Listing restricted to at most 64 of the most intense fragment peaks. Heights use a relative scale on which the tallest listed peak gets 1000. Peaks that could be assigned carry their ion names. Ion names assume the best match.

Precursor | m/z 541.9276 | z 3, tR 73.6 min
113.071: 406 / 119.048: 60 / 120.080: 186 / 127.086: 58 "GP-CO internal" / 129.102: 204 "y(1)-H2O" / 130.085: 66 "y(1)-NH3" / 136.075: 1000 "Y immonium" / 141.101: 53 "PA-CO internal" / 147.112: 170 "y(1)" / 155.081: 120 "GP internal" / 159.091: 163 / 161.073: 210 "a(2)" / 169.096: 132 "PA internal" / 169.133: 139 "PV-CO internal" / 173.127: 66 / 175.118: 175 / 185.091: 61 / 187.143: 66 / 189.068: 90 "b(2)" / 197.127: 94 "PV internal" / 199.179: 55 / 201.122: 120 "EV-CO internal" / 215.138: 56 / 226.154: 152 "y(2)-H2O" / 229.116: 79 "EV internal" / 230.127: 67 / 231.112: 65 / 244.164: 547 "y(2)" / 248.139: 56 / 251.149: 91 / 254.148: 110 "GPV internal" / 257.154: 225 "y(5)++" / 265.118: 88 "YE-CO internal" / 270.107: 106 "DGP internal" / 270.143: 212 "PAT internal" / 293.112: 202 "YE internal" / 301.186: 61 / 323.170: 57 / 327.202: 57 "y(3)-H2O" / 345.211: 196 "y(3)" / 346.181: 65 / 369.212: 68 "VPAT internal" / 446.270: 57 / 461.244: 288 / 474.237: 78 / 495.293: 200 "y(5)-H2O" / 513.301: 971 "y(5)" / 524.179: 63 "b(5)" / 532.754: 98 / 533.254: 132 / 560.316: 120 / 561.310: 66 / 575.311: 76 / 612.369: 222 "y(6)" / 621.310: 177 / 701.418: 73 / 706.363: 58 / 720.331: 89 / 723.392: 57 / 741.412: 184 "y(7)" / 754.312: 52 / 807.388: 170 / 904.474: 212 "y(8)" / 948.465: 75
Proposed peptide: GMYDGPVYEVPATPK [0.99]
Mods: none
Elemental formula: C74H110N16O23S
Calculated monoisotopic mass: 1622.7650 Da
Error: -2.5 ppm
Share of listed intensity explained: 65%
Bonds covered: 9 of 14
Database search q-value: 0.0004
Measured neutral mass: 1622.761 Da
Stretches of unproven order: G1-M2, Y3-G5, P6-V7, P11-A12

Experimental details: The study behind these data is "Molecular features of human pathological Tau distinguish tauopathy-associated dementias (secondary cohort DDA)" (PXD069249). The biological source of the sample is Homo sapiens. Pathological Tau was isolated from post-mortem brain tissue of people with different tauopathies to find disease-specific molecular features. This subset compares progressive supranuclear palsy, corticobasal degeneration and Pick's disease in one brain region (Brodmann area 39). Recorded for this sample: material: brain tissue, Brodmann area 39; extract: sarkosyl-insoluble fraction; clinical group: corticobasal degeneration. The proteins underwent trypsin digestion. Data were collected with HCD fragmentation on Q Exactive HF.